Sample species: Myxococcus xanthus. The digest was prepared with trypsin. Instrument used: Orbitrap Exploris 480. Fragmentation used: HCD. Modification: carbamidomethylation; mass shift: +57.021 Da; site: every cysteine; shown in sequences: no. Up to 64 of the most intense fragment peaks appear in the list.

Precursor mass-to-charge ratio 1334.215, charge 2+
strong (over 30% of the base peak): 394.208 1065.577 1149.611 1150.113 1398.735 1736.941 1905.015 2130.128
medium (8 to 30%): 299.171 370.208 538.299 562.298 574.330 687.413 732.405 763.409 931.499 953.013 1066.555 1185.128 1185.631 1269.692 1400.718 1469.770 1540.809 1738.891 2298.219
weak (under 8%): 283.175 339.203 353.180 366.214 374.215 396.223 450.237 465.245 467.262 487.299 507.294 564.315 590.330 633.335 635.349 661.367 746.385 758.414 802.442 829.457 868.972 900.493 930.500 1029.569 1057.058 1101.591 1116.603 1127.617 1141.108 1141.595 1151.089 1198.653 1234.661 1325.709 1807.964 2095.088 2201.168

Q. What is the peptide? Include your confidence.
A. AQVAPAPQPAPVAAPGQSVQDISLQAR
Probability: 0.99
Other possibilities: nothing close

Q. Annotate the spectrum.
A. 299.171 b3, 339.203 int(VAPA), 353.180 b4-NH3, 370.208 b4, 374.215 y3, 394.208 int(PAPQ), 396.223 int(QVAP), 450.237 b5-NH3, 467.262 b5, 487.299 y4, 507.294 int(PAPVAA), 538.299 b6, 562.298 int(PAPQPA), 574.330 y5, 590.330 int(PQPAPV), 635.349 b7, 687.413 y6, 746.385 b8-NH3, 763.409 b8, 802.442 y7, 868.972 y17(2+), 930.500 y8, 931.499 b10, 953.013 y19(2+), 1029.569 y9, 1057.058 y21-NH3(2+), 1065.577 y21(2+), 1116.603 y10, 1127.617 b12, 1141.108 y23-NH3(2+), 1149.611 y23(2+), 1150.113 y23(2+) iso1, 1185.128 y24(2+), 1185.631 y24(2+) iso1, 1198.653 b13, 1234.661 y25(2+), 1269.692 b14, 1325.709 precursor-NH3(2+), 1398.735 y13, 1469.770 y14, 1540.809 y15, 1736.941 y17, 1807.964 y18, 1905.015 y19, 2130.128 y21, 2201.168 y22, 2298.219 y23

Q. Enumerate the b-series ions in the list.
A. b3, b4, b5, b6, b7, b8, b10, b12, b13 and b14.

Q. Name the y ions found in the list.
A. y3, y4, y5, y6, y7, y8, y9, y10, y13, y14, y15, y17, y18, y19, y21, y22, y23, y24 and y25.